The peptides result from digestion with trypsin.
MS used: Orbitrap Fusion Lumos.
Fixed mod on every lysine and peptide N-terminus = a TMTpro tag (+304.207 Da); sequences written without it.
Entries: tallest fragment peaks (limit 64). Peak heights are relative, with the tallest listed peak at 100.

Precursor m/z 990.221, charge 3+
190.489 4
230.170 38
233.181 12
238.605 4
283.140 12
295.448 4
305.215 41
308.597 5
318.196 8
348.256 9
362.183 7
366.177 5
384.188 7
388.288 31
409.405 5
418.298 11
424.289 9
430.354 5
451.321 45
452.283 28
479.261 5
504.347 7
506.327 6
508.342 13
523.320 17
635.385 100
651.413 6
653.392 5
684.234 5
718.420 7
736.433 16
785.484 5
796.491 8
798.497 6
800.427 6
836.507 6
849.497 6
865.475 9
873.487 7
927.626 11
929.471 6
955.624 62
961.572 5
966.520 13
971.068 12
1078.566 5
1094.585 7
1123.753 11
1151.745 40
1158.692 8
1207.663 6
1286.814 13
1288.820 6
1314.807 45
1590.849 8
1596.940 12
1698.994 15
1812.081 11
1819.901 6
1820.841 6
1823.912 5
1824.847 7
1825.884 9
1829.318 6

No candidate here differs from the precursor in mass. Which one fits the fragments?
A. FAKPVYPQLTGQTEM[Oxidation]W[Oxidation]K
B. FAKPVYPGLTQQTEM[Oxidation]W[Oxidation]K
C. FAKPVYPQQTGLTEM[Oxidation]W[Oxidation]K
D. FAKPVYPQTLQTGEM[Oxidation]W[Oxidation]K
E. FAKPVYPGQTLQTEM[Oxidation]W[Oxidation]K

It's E: FAKPVYPGQTLQTEM[Oxidation]W[Oxidation]K. The matched b and y ions number 9 for A, 9 for B, 9 for C, 9 for D and 11 for E.

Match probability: 90%
Peak annotations: 451.321: y1; 653.392: y2; 800.427: y3; 929.471: y4; 452.283: b1; 523.320: b2; 955.624: b3; 1151.745: b5; 1314.807: b6; 1596.940: b9; 849.497: b10(2+); 635.385: y2-18; 736.433: y3-64; 865.475: y4-64; 966.520: y5-64; 1094.585: y6-64; 1207.663: y7-64; 1590.849: y11-64; 424.289: a1; 927.626: a3; 1123.753: a5; 1286.814: a6; 283.140: PGQ internal; 384.188: PGQT internal; 305.215: cleaved tag